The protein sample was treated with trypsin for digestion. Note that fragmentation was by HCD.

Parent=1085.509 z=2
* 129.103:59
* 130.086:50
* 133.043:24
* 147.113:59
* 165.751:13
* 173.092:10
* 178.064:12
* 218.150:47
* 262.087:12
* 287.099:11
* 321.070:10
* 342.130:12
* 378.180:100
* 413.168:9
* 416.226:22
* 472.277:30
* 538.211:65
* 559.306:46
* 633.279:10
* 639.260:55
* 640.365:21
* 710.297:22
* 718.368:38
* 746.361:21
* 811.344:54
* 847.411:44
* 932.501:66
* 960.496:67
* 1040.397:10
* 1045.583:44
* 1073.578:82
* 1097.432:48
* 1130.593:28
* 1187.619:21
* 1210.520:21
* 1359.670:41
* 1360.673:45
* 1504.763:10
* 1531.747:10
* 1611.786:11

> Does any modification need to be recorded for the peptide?
Yes, it carries carbamidomethylation on C6, carbamidomethylation on C18 and carbamidomethylation on C19.

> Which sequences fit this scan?
#1 ATSRGC[Carbamidomethyl]ITIIGGGDTATC[Carbamidomethyl]C[Carbamidomethyl]AK (firm, 99%)

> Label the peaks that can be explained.
y1-H2O 129.103
y1-NH3 130.086
imm(C(cam)) 133.043
y1 147.113
b2 173.092
y2 218.150
TC[Carbamidomethyl] internal 262.087
GGGD internal 287.099
C[Carbamidomethyl]C[Carbamidomethyl] internal 321.070
y3 378.180
b4 416.226
y4 538.211
b6 633.279
y5 639.260
y6 710.297
a7 718.368
b7 746.361
y7 811.344
b8 847.411
a9 932.501
b9 960.496
a10 1045.583
b10 1073.578
y11 1097.432
b11 1130.593
b12 1187.619
y12 1210.520
b14 1359.670
b14 13C 1360.673
b16 1531.747

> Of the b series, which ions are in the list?
b2, b4, b6, b7, b8, b9, b10, b11, b12, b14 and b16.

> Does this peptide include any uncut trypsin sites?
1 missed: after R4.

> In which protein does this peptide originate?
Phosphoglycerate kinase 1 (Pgk1, P09411), residues 362 to 382.

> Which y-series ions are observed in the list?
y1, y2, y3, y4, y5, y6, y7, y11 and y12.